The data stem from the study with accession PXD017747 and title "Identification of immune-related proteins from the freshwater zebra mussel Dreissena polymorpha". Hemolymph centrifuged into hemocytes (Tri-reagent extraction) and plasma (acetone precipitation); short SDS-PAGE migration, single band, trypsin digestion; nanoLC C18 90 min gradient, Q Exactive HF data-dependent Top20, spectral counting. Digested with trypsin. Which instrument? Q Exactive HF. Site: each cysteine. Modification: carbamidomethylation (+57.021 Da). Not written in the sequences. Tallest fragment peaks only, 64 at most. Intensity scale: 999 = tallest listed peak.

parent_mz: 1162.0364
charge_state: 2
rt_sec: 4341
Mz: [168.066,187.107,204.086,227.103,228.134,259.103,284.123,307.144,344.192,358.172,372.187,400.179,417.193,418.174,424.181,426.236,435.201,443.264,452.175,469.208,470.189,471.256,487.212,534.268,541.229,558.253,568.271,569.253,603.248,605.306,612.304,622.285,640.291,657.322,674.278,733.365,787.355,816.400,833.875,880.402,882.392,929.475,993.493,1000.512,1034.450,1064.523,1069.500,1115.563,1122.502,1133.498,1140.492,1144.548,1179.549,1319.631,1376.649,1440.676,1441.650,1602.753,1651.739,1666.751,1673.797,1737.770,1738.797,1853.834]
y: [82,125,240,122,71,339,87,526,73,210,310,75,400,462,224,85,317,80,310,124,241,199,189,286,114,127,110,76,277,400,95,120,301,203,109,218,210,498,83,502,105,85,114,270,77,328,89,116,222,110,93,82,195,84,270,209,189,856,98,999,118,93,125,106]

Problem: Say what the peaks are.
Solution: 307.144 = y(2) +CK, 435.201 = y(3) +Q, 534.268 = y(4) +V, 605.306 = y(5) +A, 733.365 = y(6) +Q, 880.402 = y(7) +M[Oxidation], 993.493 = y(8) +I, 1064.523 = y(9) +A, 1179.549 = y(10) +D, 1440.676 = y(13) +GGF, 1666.751 = y(15) +PE, 833.875 = y(15)(2+), 1737.770 = y(16) +A, 187.107 = b(2) +VS, 358.172 = b(4) +GN, 471.256 = b(5) +L, 657.322 = b(7) +DA, 417.193 = y(3)-H2O, 418.174 = y(3)-NH3, 816.400 = y(7)-CH4SO, 1602.753 = y(15)-CH4SO, 1673.797 = y(16)-CH4SO, 568.271 = b(6)-H2O, 569.253 = b(6)-NH3, 640.291 = b(7)-NH3, 443.264 = a(5), 227.103 = internal PE, 228.134 = internal NL, 259.103 = internal SGN, 284.123 = internal DAP, 372.187 = internal SGNL

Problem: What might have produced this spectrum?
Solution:
  VSGNLDAPEGGFDAIM[Oxidation]QAVQCK | 99%

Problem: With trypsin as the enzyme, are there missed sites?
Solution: No.

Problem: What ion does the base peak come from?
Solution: Peak m/z 1666.751 -> y(15): the last 15 residues (PEGGFDAIMQAVQCK), charge 1+.

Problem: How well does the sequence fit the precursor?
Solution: Using the theoretical m/z of 1162.0383, one obtains an error of -1.6 ppm.